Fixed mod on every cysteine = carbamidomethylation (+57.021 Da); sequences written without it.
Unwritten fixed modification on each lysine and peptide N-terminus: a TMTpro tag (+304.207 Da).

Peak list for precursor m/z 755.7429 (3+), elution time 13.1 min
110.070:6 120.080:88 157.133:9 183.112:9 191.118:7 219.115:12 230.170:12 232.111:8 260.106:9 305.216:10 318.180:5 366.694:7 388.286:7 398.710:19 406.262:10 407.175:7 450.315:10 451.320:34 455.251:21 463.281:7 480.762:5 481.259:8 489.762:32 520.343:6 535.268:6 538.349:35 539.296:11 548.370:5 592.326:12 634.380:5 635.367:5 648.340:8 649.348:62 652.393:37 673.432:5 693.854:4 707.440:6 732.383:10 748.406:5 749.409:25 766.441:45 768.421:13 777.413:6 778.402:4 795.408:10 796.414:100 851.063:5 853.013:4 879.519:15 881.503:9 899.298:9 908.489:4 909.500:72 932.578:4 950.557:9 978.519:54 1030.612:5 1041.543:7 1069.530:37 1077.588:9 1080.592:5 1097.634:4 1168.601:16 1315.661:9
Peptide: TGEGFLCVFAINNSK
Chance of being right: 99%
Modifications: only the fixed ones; Chemical formula: C89[13C]14H163N21[15N]4O29S; Intensity explained: 69%; Backbone bonds with an ion: 14 of 14; Source protein: GTPase NRas (NRAS, P01111); Species: Homo sapiens
Peak annotations:
ion	m/z
immonium F	120.080
int(FA-CO)	191.118
int(FA)	219.115
int(CV-CO)	232.111
int(CV)	260.106
tag ion	305.216
int(GFL)	318.180
b1+	406.262
int(CVF)	407.175
y1+	451.320
b2+	463.281
y2-H2O+	520.343
y2+	538.349
b3+	592.326
y3-H2O+	634.380
y3-NH3+	635.367
b4+	649.348
y3+	652.393
y4-NH3+	749.409
y4+	766.441
a5+	768.421
b5-H2O+	778.402
b5+	796.414
y5+	879.519
a6+	881.503
b6+	909.500
y6+	950.557
b7+	1069.530
y7-NH3+	1080.592
y7+	1097.634
b8+	1168.601
b9+	1315.661

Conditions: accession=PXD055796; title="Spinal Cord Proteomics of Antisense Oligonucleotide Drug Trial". Sample from Homo sapiens. Sample conditions: run type: fraction series; material: spinal cord tissue; extract: high-pH reversed-phase peptide fraction; fraction: 25. The proteins had been digested by trypsin. MS2 spectra: HCD, acquired on Orbitrap Astral.